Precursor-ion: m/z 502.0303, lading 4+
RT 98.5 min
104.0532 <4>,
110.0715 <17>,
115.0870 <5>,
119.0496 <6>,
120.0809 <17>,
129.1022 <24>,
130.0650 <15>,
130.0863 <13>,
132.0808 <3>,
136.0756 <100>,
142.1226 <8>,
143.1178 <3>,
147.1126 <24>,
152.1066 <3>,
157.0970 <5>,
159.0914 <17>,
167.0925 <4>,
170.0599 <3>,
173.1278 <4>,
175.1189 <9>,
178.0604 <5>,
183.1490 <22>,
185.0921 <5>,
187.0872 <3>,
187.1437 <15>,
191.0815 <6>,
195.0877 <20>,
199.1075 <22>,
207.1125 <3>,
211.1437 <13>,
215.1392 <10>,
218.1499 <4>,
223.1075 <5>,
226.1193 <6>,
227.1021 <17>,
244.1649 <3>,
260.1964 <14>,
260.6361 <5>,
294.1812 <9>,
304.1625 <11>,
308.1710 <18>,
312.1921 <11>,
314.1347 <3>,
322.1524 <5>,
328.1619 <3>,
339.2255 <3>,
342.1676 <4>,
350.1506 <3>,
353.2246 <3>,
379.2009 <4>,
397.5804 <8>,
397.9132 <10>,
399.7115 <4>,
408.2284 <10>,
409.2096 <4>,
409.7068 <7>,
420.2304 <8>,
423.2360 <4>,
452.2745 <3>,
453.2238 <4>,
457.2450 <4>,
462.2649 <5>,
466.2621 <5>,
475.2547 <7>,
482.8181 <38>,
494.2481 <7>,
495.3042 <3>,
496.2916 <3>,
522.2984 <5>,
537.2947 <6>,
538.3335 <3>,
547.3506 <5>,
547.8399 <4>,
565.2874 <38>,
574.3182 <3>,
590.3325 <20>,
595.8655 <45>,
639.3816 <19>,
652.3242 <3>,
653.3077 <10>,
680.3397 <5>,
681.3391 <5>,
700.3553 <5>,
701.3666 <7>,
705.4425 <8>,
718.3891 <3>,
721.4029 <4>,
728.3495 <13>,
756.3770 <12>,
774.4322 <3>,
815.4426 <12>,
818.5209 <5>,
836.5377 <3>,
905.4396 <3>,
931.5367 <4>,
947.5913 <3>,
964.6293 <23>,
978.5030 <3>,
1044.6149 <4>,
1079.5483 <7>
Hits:
1) GHLWAYSPEPLRQPLLK: 0.99
Modifications: none | Monoisotopic mass: 2004.0945 Da | Precursor error: -1.2 ppm | Share of listed intensity explained: 61% | Cleavages seen: 10 of 16 | From protein: Unconventional myosin-VIIb (Myo7b, Q99MZ6) | Location: 1636-1652 | Organism: Mus musculus | Order not shown by the fragments: G1-H2, P8-E9, P10-P14
Peak identities: imm H (110.0715), y1-H2O (129.1022), y1-NH3 (130.0863), imm Y (136.0756), y1 (147.1126), SP-CO internal (157.0970), imm W (159.0914), a2 (167.0925), PL-CO internal (183.1490), SP internal (185.0921), y3++ (187.1437), b2 (195.0877), PE-CO internal (199.1075), PL internal (211.1437), QP internal (226.1193), PE internal (227.1021), y2 (260.1964), b3 (308.1710), SPE internal (314.1347), y10+++ (397.5804), y10+++ 13C (397.9132), y8++ (482.8181), b4 (494.2481), PLRQ internal (495.3042), a5 (537.2947), y9-H2O++ (538.3335), b5 (565.2874), y10++ (595.8655), y11++ (639.3816), a6 (700.3553), PLRQPL internal (705.4425), PEPLRQ internal (721.4029), b6 (728.3495), y8 (964.6293)

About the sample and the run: The sample under study is from Mus musculus. Protease for the digest: trypsin.